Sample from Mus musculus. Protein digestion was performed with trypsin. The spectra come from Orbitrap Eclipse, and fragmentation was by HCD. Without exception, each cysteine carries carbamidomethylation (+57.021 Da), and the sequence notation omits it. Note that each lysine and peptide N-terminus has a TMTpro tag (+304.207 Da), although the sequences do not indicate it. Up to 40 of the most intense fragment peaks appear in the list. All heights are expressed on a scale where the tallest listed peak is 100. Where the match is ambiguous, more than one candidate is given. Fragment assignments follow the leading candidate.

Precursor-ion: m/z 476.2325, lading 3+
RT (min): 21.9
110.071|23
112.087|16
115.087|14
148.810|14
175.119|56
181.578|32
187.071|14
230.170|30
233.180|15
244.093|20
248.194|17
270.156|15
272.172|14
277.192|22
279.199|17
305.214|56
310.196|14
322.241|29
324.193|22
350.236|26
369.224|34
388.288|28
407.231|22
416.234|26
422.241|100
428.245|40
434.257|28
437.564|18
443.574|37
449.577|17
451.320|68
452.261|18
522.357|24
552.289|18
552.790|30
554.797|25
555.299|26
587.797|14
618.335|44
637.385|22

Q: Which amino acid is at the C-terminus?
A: The residue is arginine (R).

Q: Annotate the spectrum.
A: [(175.119, "y1"), (272.172, "y2"), (369.224, "y3"), (434.257, "b1"), (324.193, "b3++"), (452.261, "y4-CH4SO"), (407.231, "b5-H3PO4++"), (443.574, "parent-H3PO4+++"), (112.087, "immonium R-NH3"), (305.214, "whole tag")]

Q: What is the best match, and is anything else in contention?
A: EGRPS(+79.97)M(+15.99)PPR
Posterior probability: 99%